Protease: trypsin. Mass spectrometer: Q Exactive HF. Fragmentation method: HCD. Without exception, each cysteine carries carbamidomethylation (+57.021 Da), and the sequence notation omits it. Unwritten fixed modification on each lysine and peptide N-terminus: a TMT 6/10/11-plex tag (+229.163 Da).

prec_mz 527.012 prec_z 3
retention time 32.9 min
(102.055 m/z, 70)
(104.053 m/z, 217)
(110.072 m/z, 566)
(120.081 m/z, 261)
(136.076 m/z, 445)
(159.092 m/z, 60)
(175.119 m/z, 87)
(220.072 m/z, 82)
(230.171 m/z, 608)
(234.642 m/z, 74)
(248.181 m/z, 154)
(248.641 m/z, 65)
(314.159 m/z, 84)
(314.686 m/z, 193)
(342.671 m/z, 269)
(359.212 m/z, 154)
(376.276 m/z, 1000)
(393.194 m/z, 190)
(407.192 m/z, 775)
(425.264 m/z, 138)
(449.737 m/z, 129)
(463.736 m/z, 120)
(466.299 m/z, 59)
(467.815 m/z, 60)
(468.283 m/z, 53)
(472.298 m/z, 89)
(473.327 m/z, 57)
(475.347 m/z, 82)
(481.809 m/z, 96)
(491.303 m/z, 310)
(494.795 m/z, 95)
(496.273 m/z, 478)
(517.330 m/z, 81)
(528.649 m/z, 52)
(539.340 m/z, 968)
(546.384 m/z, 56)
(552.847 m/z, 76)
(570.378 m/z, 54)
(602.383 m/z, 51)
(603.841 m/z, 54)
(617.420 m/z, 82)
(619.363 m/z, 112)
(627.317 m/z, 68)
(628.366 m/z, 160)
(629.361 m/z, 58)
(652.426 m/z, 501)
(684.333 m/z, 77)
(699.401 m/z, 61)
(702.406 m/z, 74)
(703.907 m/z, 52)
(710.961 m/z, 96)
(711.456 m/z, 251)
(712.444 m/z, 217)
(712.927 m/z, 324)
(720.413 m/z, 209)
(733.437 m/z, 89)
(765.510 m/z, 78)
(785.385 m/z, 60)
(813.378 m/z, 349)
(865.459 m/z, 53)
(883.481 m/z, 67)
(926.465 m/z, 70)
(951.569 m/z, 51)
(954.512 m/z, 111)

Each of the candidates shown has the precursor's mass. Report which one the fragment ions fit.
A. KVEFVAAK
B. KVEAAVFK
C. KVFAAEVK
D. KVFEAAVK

Candidate D: KVFEAAVK. Match counts for b and y ions: 4 for A, 2 for B, 4 for C and 8 for D.

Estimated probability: 98%
Fragment annotation:
* 376.276 = y(1)
* 475.347 = y(2)
* 546.384 = y(3)
* 617.420 = y(4)
* 481.809 = b(4)++
* 517.330 = b(5)++
* 552.847 = b(6)++
* 602.383 = b(7)++
* 102.055 = immonium E
* 120.081 = immonium F
* 230.171 = cleaved tag
Further peaks fit a co-eluting peptide: EHMGEILYK, 3+, precursor 526.63. Ions: b(2) 496.273, y(2) 539.340, b(3) 627.317, y(3) 652.426, b(4) 684.333, y(4) 765.510, b(5) 813.378, b(6) 926.465